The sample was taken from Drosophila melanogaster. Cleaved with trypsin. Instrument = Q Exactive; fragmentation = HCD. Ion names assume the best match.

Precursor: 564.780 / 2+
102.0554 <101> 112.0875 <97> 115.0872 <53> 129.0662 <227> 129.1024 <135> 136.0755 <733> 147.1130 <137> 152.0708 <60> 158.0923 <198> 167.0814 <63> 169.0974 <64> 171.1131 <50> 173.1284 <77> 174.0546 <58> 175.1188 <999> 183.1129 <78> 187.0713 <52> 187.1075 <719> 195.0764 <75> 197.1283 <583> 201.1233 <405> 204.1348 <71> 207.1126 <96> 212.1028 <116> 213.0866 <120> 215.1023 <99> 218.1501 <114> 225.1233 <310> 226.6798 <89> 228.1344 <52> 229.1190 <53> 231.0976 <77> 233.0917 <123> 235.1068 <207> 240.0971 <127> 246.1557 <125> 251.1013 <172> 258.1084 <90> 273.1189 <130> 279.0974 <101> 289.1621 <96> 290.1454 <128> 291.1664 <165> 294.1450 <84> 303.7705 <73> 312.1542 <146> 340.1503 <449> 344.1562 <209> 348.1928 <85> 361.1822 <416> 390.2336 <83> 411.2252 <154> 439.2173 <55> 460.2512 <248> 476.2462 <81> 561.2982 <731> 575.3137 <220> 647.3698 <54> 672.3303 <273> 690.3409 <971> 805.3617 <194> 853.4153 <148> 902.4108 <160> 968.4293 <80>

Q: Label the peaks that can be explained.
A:
y1	175.12
y2	290.15
y3	361.18
y4	460.25
y5	561.30
y6	690.34
b2	225.12
b3	340.15
b4	439.22
y1-17	158.09
y2-17	273.12
y3-17	344.16
y6-18	672.33
b2-18	207.11
a2	197.13
a3	312.15
a4	411.23
int(VA)	171.11
int(TV-28)	173.13
int(TV-18)	183.11
int(AD)	187.07
int(DV-28)	187.11
int(TV)	201.12
int(ET-18)	213.09
int(DV)	215.10
int(ID)	229.12
int(ET)	231.10
E immonium	102.06
R-17 immonium	112.09

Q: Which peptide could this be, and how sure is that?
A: [Gln->pyro-Glu]-QIDVETVADR
Probability correct: 0.99